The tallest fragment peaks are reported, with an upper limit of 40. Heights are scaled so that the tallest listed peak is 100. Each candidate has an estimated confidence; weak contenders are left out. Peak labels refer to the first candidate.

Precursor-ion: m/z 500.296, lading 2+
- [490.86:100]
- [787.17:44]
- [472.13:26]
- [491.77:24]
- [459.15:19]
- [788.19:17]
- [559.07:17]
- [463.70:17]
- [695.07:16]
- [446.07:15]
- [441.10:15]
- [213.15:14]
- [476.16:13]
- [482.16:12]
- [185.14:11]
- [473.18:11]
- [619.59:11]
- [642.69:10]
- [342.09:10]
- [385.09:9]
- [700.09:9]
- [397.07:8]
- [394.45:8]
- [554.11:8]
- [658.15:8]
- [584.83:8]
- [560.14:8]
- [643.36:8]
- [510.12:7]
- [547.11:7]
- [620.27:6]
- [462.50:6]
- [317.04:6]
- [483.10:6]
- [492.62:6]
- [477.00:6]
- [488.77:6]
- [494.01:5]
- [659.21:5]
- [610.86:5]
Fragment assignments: 317.04 is y3 +AAR, 446.07 is y4 +E, 559.07 is y5 +I, 658.15 is y6 +V, 787.17 is y7 +E, 213.15 is b2 +LV, 342.09 is b3 +E, 441.10 is b4 +V, 554.11 is b5 +I, 185.14 is a2, 490.86 is p-H2O++, 560.14 is y5 iso1, 788.19 is y7 iso1
Match: LVEVIEAAR
Confidence: 0.99
Order not fixed by the main ion series: L1-V2, A7-R9

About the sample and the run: Proteolysis: trypsin. Peptides were fragmented with CID. Fragment tolerance: 0.5 m/z.